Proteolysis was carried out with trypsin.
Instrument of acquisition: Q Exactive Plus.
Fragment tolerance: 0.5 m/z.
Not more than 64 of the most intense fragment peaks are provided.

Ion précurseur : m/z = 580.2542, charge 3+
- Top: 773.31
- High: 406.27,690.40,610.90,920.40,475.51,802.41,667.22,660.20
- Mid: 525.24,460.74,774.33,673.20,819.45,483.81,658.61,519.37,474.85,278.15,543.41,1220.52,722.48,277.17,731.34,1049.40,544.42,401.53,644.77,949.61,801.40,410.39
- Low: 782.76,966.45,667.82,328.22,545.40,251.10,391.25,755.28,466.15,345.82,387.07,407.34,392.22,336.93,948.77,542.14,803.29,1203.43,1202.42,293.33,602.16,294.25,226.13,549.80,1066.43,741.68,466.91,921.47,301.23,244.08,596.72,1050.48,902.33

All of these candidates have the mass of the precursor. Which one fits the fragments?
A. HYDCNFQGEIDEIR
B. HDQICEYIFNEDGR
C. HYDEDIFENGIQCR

C, HYDEDIFENGIQCR.

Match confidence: firm
Annotated peaks: 773.31 b6 | 406.27 y3 | 690.40 y6 | 610.90 b10^2 | 920.40 b7 | 802.41 y7-17 | 667.22 b11^2 | 660.20 b5 | 525.24 b8^2 | 460.74 b7^2 | 774.33 b6 isotope | 819.45 y7 | 483.81 y8^2 | 658.61 b11-18^2 or b11-17^2 | 519.37 y4 | 474.85 y8-18^2 | 278.15 y2 | 1220.52 b10 | 722.48 b12-18^2 | 731.34 b12^2 | 1049.40 b8 | 410.39 y7^2 | 782.76 b13^2 | 966.45 y8 | 755.28 b6-18 | 345.82 y6^2 | 407.34 y3 isotope | 803.29 y7-17 isotope | 921.47 b7 isotope | 301.23 b2 | 1050.48 b8 isotope